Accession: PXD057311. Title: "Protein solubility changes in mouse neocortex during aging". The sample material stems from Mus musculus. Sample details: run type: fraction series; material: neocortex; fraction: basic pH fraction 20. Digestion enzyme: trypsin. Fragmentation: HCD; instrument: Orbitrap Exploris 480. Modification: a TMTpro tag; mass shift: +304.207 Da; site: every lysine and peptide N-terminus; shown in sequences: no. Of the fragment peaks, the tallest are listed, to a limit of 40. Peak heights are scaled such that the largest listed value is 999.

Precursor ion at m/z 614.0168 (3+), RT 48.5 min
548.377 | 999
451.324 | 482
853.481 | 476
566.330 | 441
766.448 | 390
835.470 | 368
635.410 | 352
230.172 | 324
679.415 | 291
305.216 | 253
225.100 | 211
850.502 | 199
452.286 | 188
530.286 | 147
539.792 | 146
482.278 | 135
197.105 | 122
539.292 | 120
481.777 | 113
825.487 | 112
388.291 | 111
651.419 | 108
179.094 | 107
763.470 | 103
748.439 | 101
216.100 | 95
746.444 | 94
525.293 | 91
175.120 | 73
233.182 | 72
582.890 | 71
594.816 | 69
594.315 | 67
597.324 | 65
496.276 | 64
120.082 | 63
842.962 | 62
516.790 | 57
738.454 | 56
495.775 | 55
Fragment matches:
y1 +K 451.324
y2 +P 548.377
y3 +S 635.410
y4 +Q 763.470
y5 +S 850.502
b1 +F 452.286
b2 +N 566.330
b3 +L 679.415
b4 +S 766.448
b5 +S 853.481
b6 2+ +H 495.775
b7 2+ +S 539.292
y4-NH3 746.444
b4-H2O 748.439
b5-H2O 835.470
b7-H2O 2+ 530.286
b8-H2O 2+ 594.315
a3 651.419
a4 738.454
a5 825.487
int(SH-CO) 197.105
int(SQ) 216.100
int(SH) 225.100
imm. F 120.082
whole tag 305.216
b6 2+ iso1 496.276
b7 2+ iso1 539.792
b8-H2O 2+ iso1 594.816
Call: FNLSSHSQSPK - 99%
PTMs: only the fixed ones; Molecular formula: C69[13C]14H132N18[15N]4O24; Calculated mass: 1839.0136 Da; Precursor mass error: +8.1 ppm; Intensity explained: 83%; Bond coverage: 10 of 10; From protein: Anaphase-promoting complex subunit 1 (Anapc1, P53995); Observed mass: 1839.029 Da